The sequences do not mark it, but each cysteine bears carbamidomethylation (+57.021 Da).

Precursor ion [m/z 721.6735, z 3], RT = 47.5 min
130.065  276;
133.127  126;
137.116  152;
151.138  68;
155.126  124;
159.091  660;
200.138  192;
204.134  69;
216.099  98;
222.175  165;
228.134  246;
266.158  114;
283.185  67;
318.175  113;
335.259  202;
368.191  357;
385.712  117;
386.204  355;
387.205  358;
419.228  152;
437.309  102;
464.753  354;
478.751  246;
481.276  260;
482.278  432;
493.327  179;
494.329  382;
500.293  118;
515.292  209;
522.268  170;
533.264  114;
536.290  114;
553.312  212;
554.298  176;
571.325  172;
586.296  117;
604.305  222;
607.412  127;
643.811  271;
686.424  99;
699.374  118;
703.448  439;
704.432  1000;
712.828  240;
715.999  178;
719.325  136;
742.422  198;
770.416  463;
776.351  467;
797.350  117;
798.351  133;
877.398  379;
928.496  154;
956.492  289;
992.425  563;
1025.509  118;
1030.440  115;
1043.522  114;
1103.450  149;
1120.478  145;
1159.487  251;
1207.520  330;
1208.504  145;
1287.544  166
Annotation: 204.134 = y2, 318.175 = y3, 419.228 = y4, 533.264 = y5, 604.305 = y6, 719.325 = y7, 776.351 = y8, 877.398 = y9, 992.425 = y10, 1120.478 = y11, 1207.520 = y12, 515.292 = b4, 699.374 = b6, 770.416 = b7, 385.712 = b7++, 956.492 = b8, 478.751 = b8++, 1043.522 = b9, 522.268 = b9++, 586.296 = b10++, 643.811 = b11++, 1103.450 = y11-NH3, 1025.509 = b9-H2O, 742.422 = a7, 928.496 = a8, 715.999 = precursor-NH3+++, 216.099 = internal-SQ, 159.091 = immonium W
What it could be:
1. RKTEPSAWSQDTGDANTNGK	99%
Molecular formula: C88H139N29O35
Monoisotopic mass: 2161.9988 Da
Precursor mass error: -0.1 ppm
Source protein: Protein LYRIC (MTDH, Q86UE4)
Location: 315-334
Organism: Homo sapiens
Order not shown by the fragments: R1-E4, P5-S6, G19-K20

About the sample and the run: Species: Homo sapiens. Sample details: strain: HCT116; material: cells; medium: SILAC RPMI 1640 with dialysed fetal bovine serum; method: triple SILAC, Q Exactive DDA Top12 proteome. Proteins were subjected to digestion with trypsin. Fragmentation | HCD.